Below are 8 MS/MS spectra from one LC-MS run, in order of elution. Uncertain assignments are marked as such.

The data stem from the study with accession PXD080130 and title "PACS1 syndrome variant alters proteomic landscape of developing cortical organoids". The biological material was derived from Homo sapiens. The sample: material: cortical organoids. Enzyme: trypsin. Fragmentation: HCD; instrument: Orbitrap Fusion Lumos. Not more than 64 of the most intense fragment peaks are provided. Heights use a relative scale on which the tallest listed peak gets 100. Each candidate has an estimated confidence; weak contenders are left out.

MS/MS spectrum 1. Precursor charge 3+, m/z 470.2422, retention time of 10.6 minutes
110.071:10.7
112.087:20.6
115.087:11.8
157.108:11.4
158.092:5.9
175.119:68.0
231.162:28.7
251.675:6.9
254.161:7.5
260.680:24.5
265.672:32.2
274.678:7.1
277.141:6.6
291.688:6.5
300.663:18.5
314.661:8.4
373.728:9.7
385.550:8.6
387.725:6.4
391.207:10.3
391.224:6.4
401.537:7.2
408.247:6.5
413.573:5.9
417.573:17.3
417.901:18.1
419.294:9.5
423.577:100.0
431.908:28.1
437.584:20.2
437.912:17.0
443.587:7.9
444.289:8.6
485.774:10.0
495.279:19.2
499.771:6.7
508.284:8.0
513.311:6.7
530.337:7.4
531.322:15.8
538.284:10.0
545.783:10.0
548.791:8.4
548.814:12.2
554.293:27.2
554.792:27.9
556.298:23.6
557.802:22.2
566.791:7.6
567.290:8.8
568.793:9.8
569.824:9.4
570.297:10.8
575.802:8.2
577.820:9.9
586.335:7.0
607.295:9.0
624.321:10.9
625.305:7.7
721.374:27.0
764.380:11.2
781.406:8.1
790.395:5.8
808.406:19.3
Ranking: {"(tmtpro)-RS(ph)PESHRR": "90%"}
Molecular formula: C48[13C]7H95N20[15N]2O19P
Organism: Homo sapiens
Ions assigned: 110.071 [immonium H], 112.087 [immonium R-NH3], 157.108 [y1-H2O], 158.092 [y1-NH3], 175.119 [y1], 231.162 [b1²⁺], 265.672 [b2-H3PO4²⁺], 314.661 [b2²⁺], 391.207 [y6²⁺], 437.584 [precursor-H3PO4³⁺], 530.337 [b2-H3PO4], 538.284 [y4-NH3], 607.295 [internal PESHR], 764.380 [y6-NH3], 781.406 [y6]

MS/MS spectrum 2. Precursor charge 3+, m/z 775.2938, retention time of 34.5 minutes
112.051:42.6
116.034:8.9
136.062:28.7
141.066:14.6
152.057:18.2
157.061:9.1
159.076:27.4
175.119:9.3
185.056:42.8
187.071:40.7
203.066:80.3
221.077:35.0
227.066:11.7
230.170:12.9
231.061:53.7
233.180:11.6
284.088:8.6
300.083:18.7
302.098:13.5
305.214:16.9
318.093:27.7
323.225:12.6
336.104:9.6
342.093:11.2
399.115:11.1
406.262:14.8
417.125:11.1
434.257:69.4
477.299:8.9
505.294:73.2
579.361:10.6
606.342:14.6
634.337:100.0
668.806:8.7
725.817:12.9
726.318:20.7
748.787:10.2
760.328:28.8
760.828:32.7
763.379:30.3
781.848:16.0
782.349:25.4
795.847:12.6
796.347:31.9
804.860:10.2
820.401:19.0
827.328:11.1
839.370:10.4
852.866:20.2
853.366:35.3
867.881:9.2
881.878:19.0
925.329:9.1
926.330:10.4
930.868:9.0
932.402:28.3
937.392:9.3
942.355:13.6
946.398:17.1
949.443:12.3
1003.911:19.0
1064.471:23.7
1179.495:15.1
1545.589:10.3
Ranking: {"(tmtpro)-EAEEGEDDRDS(ph)ANGEDDS": "99%"}
Molecular formula: C79[13C]7H132N23[15N]2O48P
Organism: Homo sapiens
Ions assigned: 159.076 [internal EG-CO], 187.071 [internal EG], 203.066 [y2-H2O], 221.077 [y2], 231.061 [internal DD], 284.088 [internal GED-H2O], 302.098 [internal GED], 305.214 [intact tag], 318.093 [y3-H2O], 336.104 [y3], 406.262 [a1], 417.125 [internal GEDD], 434.257 [b1], 477.299 [a2], 505.294 [b2], 606.342 [a3], 634.337 [b3], 725.817 [b10²⁺], 726.318 [b10²⁺+i], 760.328 [b11-H3PO4²⁺], 760.828 [b11-H3PO4²⁺+i], 763.379 [b4], 795.847 [b12-H3PO4²⁺], 820.401 [b5], 852.866 [b13-H3PO4²⁺], 853.366 [b13-H3PO4²⁺+i], 949.443 [b6], 1064.471 [b7], 1179.495 [b8]

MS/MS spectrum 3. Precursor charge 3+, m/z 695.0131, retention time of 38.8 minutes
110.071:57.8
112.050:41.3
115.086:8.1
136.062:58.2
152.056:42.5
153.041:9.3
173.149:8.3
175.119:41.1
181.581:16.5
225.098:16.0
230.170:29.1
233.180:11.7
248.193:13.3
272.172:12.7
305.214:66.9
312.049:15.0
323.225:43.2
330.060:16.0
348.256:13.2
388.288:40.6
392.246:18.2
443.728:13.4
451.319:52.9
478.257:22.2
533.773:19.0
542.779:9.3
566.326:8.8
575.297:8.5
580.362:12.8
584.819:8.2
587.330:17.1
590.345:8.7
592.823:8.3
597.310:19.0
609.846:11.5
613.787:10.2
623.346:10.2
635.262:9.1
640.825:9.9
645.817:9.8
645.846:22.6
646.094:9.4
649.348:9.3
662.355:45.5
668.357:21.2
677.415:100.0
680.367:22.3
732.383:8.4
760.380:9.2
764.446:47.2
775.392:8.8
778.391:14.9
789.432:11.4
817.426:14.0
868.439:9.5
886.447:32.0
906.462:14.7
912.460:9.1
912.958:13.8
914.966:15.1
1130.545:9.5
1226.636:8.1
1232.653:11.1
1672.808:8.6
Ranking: {"(tmtpro)-FNGGHS(ph)PTHSPEK(tmtpro)": "99%"}
Molecular formula: C76[13C]14H138N21[15N]4O29P
Organism: Homo sapiens
Ions assigned: 110.071 [immonium H], 305.214 [intact tag], 443.728 [b6-H3PO4²⁺], 451.319 [y1], 542.779 [b8-H3PO4²⁺], 566.326 [b2], 580.362 [y2], 584.819 [y8-H3PO4²⁺], 623.346 [b3], 662.355 [precursor-H3PO4³⁺], 677.415 [y3], 680.367 [b4], 764.446 [y4], 789.432 [a5], 817.426 [b5], 886.447 [b6-H3PO4]

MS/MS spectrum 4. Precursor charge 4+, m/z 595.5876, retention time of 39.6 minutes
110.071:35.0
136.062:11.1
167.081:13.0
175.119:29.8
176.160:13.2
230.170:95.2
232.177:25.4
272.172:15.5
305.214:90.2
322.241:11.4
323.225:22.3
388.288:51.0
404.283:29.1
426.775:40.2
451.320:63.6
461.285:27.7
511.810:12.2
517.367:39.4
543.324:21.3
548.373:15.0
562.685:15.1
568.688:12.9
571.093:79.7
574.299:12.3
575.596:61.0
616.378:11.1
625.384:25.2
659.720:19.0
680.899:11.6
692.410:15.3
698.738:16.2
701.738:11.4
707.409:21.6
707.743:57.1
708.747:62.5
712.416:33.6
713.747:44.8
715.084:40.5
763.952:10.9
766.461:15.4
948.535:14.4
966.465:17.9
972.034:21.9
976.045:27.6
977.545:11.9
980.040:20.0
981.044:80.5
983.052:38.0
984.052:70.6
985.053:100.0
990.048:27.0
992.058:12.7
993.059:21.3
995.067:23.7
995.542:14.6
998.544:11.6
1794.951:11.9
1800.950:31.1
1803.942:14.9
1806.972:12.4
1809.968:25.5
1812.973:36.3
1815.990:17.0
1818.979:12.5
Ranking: {"(tmtpro)-K(tmtpro)DS(ph)ESK(tmtpro)SSSK(tmtpro)": "99%"}
Molecular formula: C74[13C]28H176N17[15N]8O35P
Organism: Homo sapiens
Ions assigned: 305.214 [intact tag], 426.775 [b2²⁺], 451.320 [y1], 461.285 [b3-H3PO4²⁺], 571.093 [precursor-H3PO4⁴⁺], 616.378 [y6²⁺], 625.384 [y3], 680.899 [y7²⁺], 712.416 [y4]

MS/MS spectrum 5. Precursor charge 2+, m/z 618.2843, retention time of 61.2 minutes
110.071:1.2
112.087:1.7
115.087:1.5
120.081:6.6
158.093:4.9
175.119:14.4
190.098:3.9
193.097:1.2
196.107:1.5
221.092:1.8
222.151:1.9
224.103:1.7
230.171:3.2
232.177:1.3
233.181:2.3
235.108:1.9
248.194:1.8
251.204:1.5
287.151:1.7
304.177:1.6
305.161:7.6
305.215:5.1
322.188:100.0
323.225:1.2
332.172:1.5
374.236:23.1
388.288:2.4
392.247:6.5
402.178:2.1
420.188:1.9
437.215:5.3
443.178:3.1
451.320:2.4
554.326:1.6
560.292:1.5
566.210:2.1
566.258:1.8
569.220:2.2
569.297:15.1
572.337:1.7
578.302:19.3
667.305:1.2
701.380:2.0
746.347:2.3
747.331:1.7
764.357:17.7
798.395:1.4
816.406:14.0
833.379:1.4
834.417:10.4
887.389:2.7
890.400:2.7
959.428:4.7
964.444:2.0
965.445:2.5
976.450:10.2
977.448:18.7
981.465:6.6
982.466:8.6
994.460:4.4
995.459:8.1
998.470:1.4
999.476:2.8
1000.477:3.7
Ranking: {"(tmtpro)-S(ph)PTEDFR": "99%"}
Molecular formula: C44[13C]7H80N11[15N]2O20P
Organism: Homo sapiens
Ions assigned: 112.087 [immonium R-NH3], 120.081 [immonium F], 158.093 [y1-NH3], 175.119 [y1], 304.177 [y2-H2O], 305.161 [y2-NH3], 305.215 [intact tag], 322.188 [y2], 420.188 [y3-NH3], 437.215 [y3], 443.178 [internal PTED], 566.258 [y4], 569.297 [precursor-H3PO4²⁺], 572.337 [b3-H3PO4], 667.305 [y5], 701.380 [b4-H3PO4], 746.347 [y6-H2O], 747.331 [y6-NH3], 764.357 [y6], 816.406 [b5-H3PO4]

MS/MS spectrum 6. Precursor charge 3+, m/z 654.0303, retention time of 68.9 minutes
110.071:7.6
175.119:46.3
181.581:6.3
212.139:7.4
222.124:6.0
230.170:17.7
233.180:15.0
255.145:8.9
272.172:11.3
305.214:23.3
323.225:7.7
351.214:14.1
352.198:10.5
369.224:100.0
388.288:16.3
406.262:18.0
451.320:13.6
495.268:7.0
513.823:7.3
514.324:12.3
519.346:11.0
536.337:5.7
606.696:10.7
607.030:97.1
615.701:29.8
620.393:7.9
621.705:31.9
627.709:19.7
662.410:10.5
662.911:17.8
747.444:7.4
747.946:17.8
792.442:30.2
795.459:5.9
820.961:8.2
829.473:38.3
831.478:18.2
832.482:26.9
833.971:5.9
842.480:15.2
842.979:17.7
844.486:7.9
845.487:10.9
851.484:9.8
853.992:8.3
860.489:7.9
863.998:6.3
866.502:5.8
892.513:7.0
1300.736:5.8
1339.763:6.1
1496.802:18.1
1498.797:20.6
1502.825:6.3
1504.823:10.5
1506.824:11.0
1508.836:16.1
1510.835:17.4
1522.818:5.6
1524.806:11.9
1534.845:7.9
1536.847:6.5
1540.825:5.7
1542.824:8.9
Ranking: {"(tmtpro)-TLTGDVK(tmtpro)TS(ph)PPR": "90%", "(tmtpro)-TLTGDVK(tmtpro)T(ph)SPPR": "5%"}
Molecular formula: C70[13C]14H145N18[15N]4O28P
Organism: Homo sapiens
Ions assigned, taking the likeliest candidate: 175.119 [y1], 255.145 [y2-NH3], 272.172 [y2], 305.214 [intact tag], 351.214 [y3-H2O], 352.198 [y3-NH3], 369.224 [y3], 406.262 [b1], 519.346 [b2], 620.393 [b3], 662.410 [b7²⁺], 747.444 [b9-H3PO4²⁺], 792.442 [b5]

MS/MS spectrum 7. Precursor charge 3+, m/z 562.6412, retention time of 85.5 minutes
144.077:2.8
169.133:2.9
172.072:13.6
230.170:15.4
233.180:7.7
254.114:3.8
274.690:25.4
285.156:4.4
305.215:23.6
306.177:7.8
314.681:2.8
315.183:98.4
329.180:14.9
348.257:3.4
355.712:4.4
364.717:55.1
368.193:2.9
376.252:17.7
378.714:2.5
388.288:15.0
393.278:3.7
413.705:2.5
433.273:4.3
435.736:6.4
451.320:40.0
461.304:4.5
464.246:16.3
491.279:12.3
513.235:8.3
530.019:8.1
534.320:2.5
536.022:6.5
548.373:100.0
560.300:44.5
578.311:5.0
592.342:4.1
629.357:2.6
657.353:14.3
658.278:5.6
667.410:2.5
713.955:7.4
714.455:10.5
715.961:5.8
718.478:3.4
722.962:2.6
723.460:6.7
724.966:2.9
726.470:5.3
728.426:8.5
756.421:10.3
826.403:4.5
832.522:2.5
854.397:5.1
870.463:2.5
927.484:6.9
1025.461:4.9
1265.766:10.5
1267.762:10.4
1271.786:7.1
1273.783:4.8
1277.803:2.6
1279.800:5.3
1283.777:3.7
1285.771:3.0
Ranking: {"(tmtpro)-ADS(ph)PVNGLPK(tmtpro)": "99%"}
Molecular formula: C59[13C]14H123N14[15N]4O24P
Organism: Homo sapiens
Ions assigned: 274.690 [y2²⁺], 285.156 [internal NGL], 305.215 [intact tag], 348.257 [a1], 368.193 [internal PVNG], 376.252 [b1], 451.320 [y1], 491.279 [b2], 548.373 [y2], 560.300 [b3-H3PO4], 657.353 [b4-H3PO4], 658.278 [b3], 718.478 [y4], 756.421 [b5-H3PO4], 826.403 [a5], 832.522 [y5], 854.397 [b5], 870.463 [b6-H3PO4], 927.484 [b7-H3PO4], 1025.461 [b7]

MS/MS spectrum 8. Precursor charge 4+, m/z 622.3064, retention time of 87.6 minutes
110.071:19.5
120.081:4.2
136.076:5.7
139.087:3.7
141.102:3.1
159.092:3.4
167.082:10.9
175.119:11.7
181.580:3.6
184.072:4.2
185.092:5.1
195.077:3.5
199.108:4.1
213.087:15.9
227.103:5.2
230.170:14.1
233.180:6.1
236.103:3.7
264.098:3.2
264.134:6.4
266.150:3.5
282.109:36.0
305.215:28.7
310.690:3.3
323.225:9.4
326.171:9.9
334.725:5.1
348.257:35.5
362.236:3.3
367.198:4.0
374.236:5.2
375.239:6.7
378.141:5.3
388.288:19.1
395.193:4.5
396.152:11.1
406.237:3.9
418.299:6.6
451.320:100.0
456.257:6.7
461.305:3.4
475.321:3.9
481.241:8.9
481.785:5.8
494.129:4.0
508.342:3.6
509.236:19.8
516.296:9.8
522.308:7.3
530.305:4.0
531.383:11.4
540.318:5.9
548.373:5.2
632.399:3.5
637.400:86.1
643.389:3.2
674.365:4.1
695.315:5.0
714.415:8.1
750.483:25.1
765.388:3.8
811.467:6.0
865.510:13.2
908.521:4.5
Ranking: {"(tmtpro)-GLGEHRDYLS(ph)DSELNQLR": "55%", "(tmtpro)-GLGEHRDY(ph)LSDSELNQLR": "25%", "(tmtpro)-GLGEHRDYLSDS(ph)ELNQLR": "10%"}
Organism: Homo sapiens
Ions assigned, taking the likeliest candidate: 110.071 [immonium H], 136.076 [immonium Y], 175.119 [y1], 305.215 [intact tag], 362.236 [b1], 475.321 [b2], 530.305 [y4], 643.389 [y5], 765.388 [b11-H3PO4²⁺]